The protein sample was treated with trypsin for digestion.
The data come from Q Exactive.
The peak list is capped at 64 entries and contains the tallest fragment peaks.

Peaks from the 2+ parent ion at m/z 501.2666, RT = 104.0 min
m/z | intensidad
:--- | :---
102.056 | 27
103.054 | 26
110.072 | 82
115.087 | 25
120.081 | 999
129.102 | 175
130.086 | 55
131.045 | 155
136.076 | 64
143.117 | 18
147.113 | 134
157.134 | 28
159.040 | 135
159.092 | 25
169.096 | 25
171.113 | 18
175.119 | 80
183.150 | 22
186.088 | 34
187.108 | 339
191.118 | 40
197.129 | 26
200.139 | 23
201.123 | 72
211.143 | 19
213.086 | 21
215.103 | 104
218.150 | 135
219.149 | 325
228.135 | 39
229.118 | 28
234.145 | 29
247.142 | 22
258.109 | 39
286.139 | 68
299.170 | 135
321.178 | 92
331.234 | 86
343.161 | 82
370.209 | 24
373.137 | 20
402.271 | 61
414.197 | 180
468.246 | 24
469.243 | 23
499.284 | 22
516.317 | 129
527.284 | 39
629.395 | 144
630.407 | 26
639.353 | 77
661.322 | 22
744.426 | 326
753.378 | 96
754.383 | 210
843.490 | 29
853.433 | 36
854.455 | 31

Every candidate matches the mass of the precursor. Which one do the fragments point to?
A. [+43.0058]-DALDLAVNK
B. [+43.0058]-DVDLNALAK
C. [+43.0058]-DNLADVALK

Candidate B.

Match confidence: 90%
Assigned peaks: 147.113: y1 +K; 218.150: y2 +A; 331.234: y3 +L; 402.271: y4 +A; 516.317: y5 +N; 629.395: y6 +L; 744.426: y7 +D; 843.490: y8 +V; 159.040: b1 +[+43.0058]-D; 258.109: b2 +V; 373.137: b3 +D; 129.102: y1-H2O; 130.086: y1-NH3; 200.139: y2-H2O; 201.123: y2-NH3; 499.284: y5-NH3; 131.045: a1; 299.170: int LNA; 343.161: int DLN; 370.209: int NALA; 414.197: int DLNA